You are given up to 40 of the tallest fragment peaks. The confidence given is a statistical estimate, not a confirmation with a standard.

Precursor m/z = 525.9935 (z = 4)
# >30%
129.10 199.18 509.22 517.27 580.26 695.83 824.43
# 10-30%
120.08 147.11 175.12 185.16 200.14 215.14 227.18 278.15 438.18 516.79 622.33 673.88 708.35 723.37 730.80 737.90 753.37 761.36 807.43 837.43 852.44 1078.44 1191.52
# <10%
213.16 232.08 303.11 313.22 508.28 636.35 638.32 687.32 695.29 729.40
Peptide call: AKLAEQAERYDDMAAC(cam)MK
Match probability: 99%
Chemical formula: C86H141N25O30S3
Monoisotopic mass: 2099.9438 Da
Backbone bonds with an ion: 11 of 17
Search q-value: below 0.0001
Residues whose order the peaks leave open: A1-K2, A4-Q6, E8-D11
Fragment annotation:
129.10 y1-H2O
147.11 y1
200.14 b2
232.08 internal AC(cam)
278.15 y2
303.11 internal AAC(cam)
313.22 b3
438.18 y3
509.22 y4
580.26 y5
638.32 b11 2+
687.32 b12-NH3 2+
695.29 y11 2+
695.83 b12 2+
730.80 y12 2+
761.36 b13 2+

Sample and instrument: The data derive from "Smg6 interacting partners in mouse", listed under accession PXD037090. The biological source of the sample is Mus musculus. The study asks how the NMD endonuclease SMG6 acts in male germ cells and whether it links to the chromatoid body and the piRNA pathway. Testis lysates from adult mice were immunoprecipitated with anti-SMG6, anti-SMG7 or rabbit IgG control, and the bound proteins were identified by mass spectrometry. Sample details: material: chromatoid body from testis; genotype: control (Smg6 floxed, Ngn3-Cre negative); extract: DDX4 immunoprecipitation (chromatoid body isolation). The proteins were cleaved with trypsin. Instrument and fragmentation method: LTQ Orbitrap Elite, HCD.